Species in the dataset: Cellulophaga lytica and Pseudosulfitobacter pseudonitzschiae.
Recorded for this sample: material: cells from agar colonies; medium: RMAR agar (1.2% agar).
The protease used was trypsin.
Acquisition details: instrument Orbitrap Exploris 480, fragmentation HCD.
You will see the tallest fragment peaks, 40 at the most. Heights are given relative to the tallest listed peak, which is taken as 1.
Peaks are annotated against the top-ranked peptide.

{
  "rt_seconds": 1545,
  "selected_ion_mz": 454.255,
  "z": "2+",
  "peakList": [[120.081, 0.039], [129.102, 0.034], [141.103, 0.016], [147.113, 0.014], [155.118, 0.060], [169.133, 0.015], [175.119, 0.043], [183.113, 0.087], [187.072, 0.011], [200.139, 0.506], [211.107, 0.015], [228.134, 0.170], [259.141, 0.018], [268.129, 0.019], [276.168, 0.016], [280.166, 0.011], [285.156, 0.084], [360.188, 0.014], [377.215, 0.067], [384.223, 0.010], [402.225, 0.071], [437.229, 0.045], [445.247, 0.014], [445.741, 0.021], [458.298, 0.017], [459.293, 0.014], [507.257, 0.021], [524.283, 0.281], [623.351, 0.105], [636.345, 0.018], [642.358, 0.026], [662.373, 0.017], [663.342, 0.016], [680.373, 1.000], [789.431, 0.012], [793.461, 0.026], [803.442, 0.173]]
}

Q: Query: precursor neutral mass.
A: Subtract 1.00728 from the m/z and multiply the result by 2: 906.495 Da.

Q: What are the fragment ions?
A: y1 (175.119), y2 (276.168), y3 (377.215), y4 (524.283), y5 (623.351), y6 (680.373), y7 (793.461), b2 (228.134), b3 (285.156), b4 (384.223), y2-NH3 (259.141), y3-NH3 (360.188), y4-NH3 (507.257), y6-NH3 (663.342), b2-NH3 (211.107), b3-NH3 (268.129), a2 (200.139), p-H2O^2+ (445.247), p-NH3^2+ (445.741), imm. F (120.081)

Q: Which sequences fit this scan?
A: NLGVFTTR, probability 99%

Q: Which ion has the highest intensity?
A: The identity of the m/z 680.373 peak is y6: the last 6 residues (GVFTTR), charge 1+.